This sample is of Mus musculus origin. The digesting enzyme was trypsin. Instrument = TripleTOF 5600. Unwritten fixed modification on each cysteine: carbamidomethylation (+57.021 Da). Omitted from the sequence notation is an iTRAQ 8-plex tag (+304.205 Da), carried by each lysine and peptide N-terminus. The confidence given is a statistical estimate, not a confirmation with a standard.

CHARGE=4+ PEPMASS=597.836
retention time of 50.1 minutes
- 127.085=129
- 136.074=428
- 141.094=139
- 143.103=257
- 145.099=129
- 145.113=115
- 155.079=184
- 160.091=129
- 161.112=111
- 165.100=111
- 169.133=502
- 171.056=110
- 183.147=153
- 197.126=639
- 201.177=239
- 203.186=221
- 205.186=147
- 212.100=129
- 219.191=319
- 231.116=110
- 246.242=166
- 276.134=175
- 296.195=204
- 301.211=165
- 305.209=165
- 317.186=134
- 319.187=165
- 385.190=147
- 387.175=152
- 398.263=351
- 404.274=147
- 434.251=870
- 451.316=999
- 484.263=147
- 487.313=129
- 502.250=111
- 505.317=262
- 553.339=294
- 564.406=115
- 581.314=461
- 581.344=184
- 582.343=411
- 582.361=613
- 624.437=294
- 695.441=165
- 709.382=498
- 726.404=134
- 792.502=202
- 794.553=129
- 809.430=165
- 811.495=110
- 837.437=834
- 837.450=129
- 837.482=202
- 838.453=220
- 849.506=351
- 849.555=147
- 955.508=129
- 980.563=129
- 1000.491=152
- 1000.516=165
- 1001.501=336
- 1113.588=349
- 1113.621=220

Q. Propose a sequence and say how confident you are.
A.
* EFQQYLPVVMGPLMK - 99%

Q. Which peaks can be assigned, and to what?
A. 136.07 [imm. Y], 231.12 [VM internal], 276.13 [FQ internal], 296.20 [PVV internal], 385.19 [VMGP internal], 434.25 [b1], 451.32 [y1], 553.34 [a2], 581.31 [b2], 581.34 [y8-NH3++], 582.36 [y2], 695.44 [y3], 709.38 [b3], 792.50 [y4], 837.44 [b4], 849.51 [y5], 980.56 [y6], 1000.52 [b5], 1113.59 [b6]

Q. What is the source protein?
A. Importin-5 (Ipo5, Q8BKC5), residues 618 to 632.

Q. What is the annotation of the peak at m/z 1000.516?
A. The signal at m/z 1000.516 is annotated b5: the first 5 residues (EFQQY), charge 1+.

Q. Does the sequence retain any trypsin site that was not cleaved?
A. It has none.

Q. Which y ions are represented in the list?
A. y1, y2, y3, y4, y5 and y6.